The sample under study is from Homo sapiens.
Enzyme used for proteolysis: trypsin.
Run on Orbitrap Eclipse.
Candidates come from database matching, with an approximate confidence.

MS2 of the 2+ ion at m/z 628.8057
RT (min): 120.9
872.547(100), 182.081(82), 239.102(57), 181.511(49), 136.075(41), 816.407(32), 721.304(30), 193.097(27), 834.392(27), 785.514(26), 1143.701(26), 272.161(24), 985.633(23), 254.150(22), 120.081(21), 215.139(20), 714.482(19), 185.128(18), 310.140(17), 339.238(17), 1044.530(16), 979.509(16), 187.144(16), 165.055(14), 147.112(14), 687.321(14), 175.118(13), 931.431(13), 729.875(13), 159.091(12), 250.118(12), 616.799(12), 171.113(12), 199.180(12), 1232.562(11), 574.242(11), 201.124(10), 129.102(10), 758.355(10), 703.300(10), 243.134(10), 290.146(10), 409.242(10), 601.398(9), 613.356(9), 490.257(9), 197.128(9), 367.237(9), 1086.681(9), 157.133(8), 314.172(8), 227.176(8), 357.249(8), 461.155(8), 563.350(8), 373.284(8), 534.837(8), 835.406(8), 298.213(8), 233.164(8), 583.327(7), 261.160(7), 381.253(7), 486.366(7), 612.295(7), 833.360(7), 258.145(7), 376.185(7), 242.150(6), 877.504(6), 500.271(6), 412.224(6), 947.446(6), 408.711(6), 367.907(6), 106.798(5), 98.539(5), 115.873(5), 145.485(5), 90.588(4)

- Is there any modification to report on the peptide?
  None.

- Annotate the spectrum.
  182.081 (y1 +Y) | 239.102 (y2 +G) | 310.140 (y3 +A) | 261.160 (b2 +IF) | 376.185 (b3 +D) | 721.304 (b6 +SEE) | 834.392 (b7 +I) | 703.300 (b6-H2O) | 233.164 (a2) | 242.150 (int(LAG)) | 298.213 (int(ILA)) | 461.155 (int(DSEE)) | 120.081 (Imm-F) | 136.075 (Imm-Y)

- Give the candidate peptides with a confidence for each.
  IFDSEEILAGY (prob. 99%)

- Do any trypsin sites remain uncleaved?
  It has none.

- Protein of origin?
  Asparagine--tRNA ligase, cytoplasmic (NARS1, O43776), residues 479 to 489.